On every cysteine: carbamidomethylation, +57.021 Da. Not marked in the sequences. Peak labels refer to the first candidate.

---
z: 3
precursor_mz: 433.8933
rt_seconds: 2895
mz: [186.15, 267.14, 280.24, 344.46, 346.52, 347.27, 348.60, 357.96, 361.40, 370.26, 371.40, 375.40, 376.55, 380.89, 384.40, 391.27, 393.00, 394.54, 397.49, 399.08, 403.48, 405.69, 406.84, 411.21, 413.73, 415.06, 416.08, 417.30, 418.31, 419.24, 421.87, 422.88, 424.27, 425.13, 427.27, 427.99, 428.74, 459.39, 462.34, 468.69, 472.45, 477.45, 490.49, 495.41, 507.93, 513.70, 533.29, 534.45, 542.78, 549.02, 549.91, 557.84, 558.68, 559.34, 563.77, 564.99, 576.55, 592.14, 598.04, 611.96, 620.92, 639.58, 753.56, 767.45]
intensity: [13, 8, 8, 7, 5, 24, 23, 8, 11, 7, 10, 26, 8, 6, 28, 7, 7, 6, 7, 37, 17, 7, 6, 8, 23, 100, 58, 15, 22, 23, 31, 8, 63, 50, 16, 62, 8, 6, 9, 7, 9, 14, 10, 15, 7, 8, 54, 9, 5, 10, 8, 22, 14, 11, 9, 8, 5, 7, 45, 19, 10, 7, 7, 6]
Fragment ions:
y3: 347.27
y4: 418.31
y5: 533.29
y5++: 267.14
y8++: 403.48
y11++: 557.84
y12+++: 415.06
b2: 186.15
b5: 495.41
b8: 767.45
b8++: 384.40
b8-H2O++: 375.40
b10++ or b5-H2O: 477.45
prec-H2O+++: 427.99
y5 13C: 534.45
ID: GKPLVNSADAGDR
ID confidence: confident, 99%
Could also be: n/a
Modifications: none | Chemical formula: C53H90N18O20 | Mass error: +0.1 ppm | Explained intensity: 38% | Bonds covered: 6 of 12 | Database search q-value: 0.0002 | Taxon: Eubacterium limosum | Residues the ladder does not order: P3-V5, N6-A8, G11-R13

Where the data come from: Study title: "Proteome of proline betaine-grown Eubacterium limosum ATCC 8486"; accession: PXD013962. Species of origin: Eubacterium limosum. The study asks which enzymes let the human gut acetogen Eubacterium limosum demethylate proline betaine to N-methyl proline. Cells grown on defined medium with proline betaine were profiled by proteomics, and the proteomes were compared with lactate-grown cells to find the proline betaine:tetrahydrofolate methyltransferase system. Sample details: strain: ATCC 8486; material: cells; medium: defined medium with 50 mM proline betaine; treatment: growth substrate proline betaine. Enzyme used for proteolysis: trypsin. Data were collected on Orbitrap Fusion. The fragment scans are low resolution (about ±0.5 m/z).